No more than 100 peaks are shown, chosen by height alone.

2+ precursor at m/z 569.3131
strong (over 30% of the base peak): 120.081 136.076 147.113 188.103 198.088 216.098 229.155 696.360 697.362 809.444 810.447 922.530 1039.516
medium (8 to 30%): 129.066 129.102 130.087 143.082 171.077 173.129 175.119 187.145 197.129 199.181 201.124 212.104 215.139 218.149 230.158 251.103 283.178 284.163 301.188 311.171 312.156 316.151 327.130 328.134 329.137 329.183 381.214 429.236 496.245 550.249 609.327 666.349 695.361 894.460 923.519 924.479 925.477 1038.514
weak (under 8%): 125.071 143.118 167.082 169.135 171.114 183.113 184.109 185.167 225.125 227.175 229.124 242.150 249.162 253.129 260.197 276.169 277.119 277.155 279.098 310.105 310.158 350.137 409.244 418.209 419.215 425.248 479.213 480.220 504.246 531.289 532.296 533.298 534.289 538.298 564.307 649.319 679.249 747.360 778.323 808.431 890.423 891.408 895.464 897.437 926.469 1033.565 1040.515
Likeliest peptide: NTLISLDYAK
Posterior probability: 0.99
Error: +3.4 ppm
Cleavages seen: 8 of 9
Precursor neutral mass: 1136.612 Da
Identified fragments: 129.102 y1-H2O | 130.087 y1-NH3 | 136.076 immonium Y | 147.113 y1 | 187.145 internal TL-CO | 188.103 a2 | 197.129 internal TL-H2O | 198.088 b2-H2O | 199.181 internal LI-CO | 201.124 y2-NH3 | 215.139 internal TL | 216.098 b2 | 218.149 y2 | 227.175 internal LI | 251.103 internal DY-CO | 279.098 internal DY | 301.188 a3 | 311.171 b3-H2O | 312.156 b3-NH3 | 316.151 internal SLD | 329.183 b3 | 350.137 internal DYA | 381.214 y3 | 429.236 internal ISLD | 479.213 y4-NH3 | 496.245 y4 | 609.327 y5 | 696.360 y6 | 697.362 y6 isotope | 809.444 y7 | 810.447 y7 isotope | 922.530 y8

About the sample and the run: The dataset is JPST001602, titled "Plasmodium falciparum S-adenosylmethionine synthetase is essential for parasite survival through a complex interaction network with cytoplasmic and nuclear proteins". Sample conditions: organism: Plasmodium falciparum; strain: NF54; extract: streptavidin pull-down of biotinylated proteins; method: nanoLC-MS/MS Orbitrap Exploris 480 DDA positive mode. For digestion, trypsin was used. The fragmentation method was HCD.